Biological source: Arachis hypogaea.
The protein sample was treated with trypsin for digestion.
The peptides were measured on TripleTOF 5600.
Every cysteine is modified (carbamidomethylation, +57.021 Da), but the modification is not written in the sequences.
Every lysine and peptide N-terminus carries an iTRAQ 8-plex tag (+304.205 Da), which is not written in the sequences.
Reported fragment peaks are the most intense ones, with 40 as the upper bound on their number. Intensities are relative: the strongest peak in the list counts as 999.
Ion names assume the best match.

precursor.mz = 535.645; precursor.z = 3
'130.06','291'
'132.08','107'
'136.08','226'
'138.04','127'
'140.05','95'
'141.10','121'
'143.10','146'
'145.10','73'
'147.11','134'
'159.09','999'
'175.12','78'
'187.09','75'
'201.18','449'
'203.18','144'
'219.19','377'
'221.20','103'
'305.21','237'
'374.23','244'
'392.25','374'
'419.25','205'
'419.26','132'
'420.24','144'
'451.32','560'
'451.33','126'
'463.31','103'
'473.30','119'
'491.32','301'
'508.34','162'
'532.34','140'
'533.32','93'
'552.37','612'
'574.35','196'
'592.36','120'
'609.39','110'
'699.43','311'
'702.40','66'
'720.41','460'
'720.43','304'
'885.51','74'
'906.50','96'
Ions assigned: y1 = 451.32; y2 = 552.37; y3 = 699.43; y4 = 885.51; b1 = 392.25; b2 = 491.32; b3 = 592.36; b4 = 720.41; b5 = 906.50; b2-H2O = 473.30; b3-H2O = 574.35; b4-H2O = 702.40; a2 = 463.31; W immonium = 159.09; intact tag = 305.21
ID: SVTQWFTK (prob. 99%)
Modifications: only the fixed ones | Chemical formula: C61[13C]14H117N17[15N]2O19 | Theoretical neutral mass: 1603.9184 Da | Bond coverage: 7 of 7 | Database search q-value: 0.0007 | From protein: Signal peptidase complex subunit 2 (Ahy_B07g087867, A0A444YD49) | Position in protein: 146-153 | Order not shown by the fragments: none